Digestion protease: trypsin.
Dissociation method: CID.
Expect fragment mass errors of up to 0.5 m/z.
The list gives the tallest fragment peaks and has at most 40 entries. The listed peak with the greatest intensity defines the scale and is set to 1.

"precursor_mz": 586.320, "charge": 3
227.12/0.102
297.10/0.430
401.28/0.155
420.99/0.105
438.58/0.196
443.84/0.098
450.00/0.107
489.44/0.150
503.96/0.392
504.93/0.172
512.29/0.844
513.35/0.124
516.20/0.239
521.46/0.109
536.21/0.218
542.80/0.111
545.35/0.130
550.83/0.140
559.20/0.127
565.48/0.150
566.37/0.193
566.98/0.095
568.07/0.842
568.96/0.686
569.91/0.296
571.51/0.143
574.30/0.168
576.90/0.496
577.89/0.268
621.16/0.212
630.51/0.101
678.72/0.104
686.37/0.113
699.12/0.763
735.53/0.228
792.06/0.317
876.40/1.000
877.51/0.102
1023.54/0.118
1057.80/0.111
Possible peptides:
1) TREELIEAEVADLLR - 75%
2) TREELIEAEVADLIR - 25%
Peak identities (top candidate):
y3	401.28
y8^2+	443.84
y4 or b4	516.20
b9^2+	536.21
b10-H2O^2+	576.90
b11^2+ or y11^2+	621.16
b12^2+	678.72
y6	686.37
b13^2+	735.53
b14^2+	792.06